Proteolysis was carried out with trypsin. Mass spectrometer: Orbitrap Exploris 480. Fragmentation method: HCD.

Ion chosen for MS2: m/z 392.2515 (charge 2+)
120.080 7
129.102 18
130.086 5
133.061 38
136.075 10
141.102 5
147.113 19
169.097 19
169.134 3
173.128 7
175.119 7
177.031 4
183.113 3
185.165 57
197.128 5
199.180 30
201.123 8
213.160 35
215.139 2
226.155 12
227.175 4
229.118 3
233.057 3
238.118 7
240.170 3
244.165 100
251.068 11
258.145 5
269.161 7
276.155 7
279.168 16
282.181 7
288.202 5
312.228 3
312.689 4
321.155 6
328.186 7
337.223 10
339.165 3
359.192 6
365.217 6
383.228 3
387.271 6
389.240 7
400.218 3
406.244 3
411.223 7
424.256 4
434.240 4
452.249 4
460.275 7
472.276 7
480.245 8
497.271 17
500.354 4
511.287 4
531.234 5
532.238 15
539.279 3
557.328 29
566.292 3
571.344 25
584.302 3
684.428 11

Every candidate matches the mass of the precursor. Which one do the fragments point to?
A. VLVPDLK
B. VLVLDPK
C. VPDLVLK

B, which is VLVLDPK. Tally of matched b and y ions: 6 for A, 8 for B and 3 for C.

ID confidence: 99%
What each peak is: 129.102 (y1-18) | 130.086 (y1-17) | 147.113 (y1) | 185.165 (a2) | 213.160 (b2) | 226.155 (y2-18) | 244.165 (y2) | 312.228 (b3) | 328.186 (internal VLD) | 359.192 (y3) | 472.276 (y4) | 571.344 (y5) | 684.428 (y6)